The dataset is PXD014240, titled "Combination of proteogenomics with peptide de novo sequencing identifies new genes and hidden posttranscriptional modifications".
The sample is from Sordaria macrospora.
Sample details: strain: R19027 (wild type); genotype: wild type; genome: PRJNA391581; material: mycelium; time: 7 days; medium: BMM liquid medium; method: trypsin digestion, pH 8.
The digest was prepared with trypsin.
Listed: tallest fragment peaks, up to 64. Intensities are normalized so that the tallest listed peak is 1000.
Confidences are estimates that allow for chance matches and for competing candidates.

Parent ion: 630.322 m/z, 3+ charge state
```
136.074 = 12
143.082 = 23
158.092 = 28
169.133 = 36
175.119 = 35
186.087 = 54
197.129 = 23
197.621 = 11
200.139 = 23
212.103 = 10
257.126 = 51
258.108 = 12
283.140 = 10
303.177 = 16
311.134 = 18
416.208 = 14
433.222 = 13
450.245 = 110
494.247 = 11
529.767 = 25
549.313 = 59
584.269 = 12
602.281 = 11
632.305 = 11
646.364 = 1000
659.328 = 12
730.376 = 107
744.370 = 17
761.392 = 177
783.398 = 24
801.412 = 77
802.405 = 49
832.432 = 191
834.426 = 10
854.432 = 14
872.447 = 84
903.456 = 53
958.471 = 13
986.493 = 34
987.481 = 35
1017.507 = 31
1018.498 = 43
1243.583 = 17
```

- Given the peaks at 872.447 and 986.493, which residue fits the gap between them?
  The gap comes to 114.046. The residue that fits is asparagine (N), residue mass 114.043.

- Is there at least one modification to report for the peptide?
  Modifications to report: none.

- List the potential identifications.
  AKTDTGGVAANAADPVFQR (confidence 99%)

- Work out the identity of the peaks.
  - y1, 175.12
- y2, 303.18
- y3, 450.25
- y4, 549.31
- y5, 646.36
- y6, 761.39
- y7, 832.43
- y8, 903.46
- y9, 1017.51
- b2, 200.14
- b4, 416.21
- b8, 730.38
- b9, 801.41
- b10, 872.45
- b11, 986.49
- b14, 1243.58
- y1-17, 158.09
- y3-17, 433.22
- y6-17, 744.37
- b9-18, 783.40
- b10-18, 854.43
- internal AA, 143.08
- internal PV-28, 169.13
- internal AN, 186.09
- internal PV, 197.13
- internal AAN, 257.13
- internal AAD, 258.11